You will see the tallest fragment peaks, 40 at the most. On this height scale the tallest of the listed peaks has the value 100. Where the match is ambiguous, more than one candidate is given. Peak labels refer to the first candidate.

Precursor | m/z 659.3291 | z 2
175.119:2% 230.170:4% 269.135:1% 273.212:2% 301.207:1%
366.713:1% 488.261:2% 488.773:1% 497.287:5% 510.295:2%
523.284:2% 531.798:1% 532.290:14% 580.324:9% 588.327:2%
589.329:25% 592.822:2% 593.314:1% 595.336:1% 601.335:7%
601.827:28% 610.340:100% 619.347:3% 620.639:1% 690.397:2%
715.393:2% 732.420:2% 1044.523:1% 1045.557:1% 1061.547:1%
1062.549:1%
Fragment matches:
175.119 → y1 +R
301.207 → b1 +(tmt)-A
732.420 → b5
366.713 → b5++
488.773 → b7++ +PF
488.261 → y4-H3PO4
715.393 → b5-NH3
1045.557 → b8-H3PO4
523.284 → b8-H3PO4++
273.212 → a1
610.340 → p-H3PO4++
230.170 → whole tag
Leading candidate: (tmt)-ASTSRPFS(ph)R
Confidence: 0.99
Calculated monoisotopic mass: 1316.6441 Da
Matched intensity: 53%
Bonds covered: 4 of 8
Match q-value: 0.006
Protein: Bis(5'-adenosyl)-triphosphatase enpp4 (Enpp4, Q8BTJ4)
Residues: 435-443
Taxon: Mus musculus
Precursor neutral mass: 1316.644 Da
Order taken from the database: S2-R5, P6-F7

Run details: Sampled organism(s): Mus musculus. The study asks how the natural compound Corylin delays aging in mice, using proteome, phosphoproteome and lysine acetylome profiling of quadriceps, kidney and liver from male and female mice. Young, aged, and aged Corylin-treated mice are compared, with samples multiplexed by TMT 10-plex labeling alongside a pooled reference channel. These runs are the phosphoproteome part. Sample details: strain: C57BL/6J; material: quadriceps muscle; extract: TiO2 phosphopeptide enrichment (acetyl-lysine flow-through); sex: female; mixed groups: young, aged, aged + Corylin, pooled reference. Peptides were generated by digestion with trypsin. Data were collected on Orbitrap Fusion Lumos.